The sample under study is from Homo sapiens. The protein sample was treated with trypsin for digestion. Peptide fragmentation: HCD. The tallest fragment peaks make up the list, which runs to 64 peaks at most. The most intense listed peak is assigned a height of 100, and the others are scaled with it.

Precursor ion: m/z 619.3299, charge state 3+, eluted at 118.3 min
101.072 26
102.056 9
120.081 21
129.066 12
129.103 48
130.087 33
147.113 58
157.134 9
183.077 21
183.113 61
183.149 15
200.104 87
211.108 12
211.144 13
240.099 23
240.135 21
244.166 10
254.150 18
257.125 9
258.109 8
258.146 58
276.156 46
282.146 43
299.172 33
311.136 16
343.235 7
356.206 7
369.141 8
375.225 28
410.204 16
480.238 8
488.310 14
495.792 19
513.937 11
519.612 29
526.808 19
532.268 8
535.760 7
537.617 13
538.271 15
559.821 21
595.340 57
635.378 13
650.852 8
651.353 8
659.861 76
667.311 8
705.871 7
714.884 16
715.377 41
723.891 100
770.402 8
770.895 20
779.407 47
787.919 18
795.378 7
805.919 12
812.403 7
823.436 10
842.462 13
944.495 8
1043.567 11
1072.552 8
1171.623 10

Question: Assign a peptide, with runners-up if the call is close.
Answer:
1. (pyro)-QVAQQEAQRAQFLVEK (very high, 99%)

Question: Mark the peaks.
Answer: 723.891 y12^2 | 200.104 int AQ | 659.861 y11^2 | 183.113 a2 | 147.113 y1 | 258.146 y2-H2O | 595.340 y10^2 | 129.103 y1-H2O | 779.407 y13-NH3^2 | 276.156 y2 | 282.146 b3 | 715.377 y12-NH3^2 | 130.087 y1-NH3 | 299.172 int VAQ | 375.225 y3 | 101.072 imm Q | 240.099 int QE-H2O | 559.821 y9^2 | 120.081 imm F | 495.792 y8^2 | 254.150 a3 | 787.919 y13^2 | 410.204 b4 | 714.884 y12-H2O^2 | 488.310 y4 | 635.378 y5 | 211.108 b2 | 823.436 y14^2 | 102.056 imm E | 257.125 int QQ | 258.109 int QE | 651.353 y11-NH3^2 | 667.311 b6 | 650.852 y11-H2O^2 | 356.206 int AQR

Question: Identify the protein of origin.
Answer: Prohibitin-2 (PHB2, Q99623), residues 201 to 216.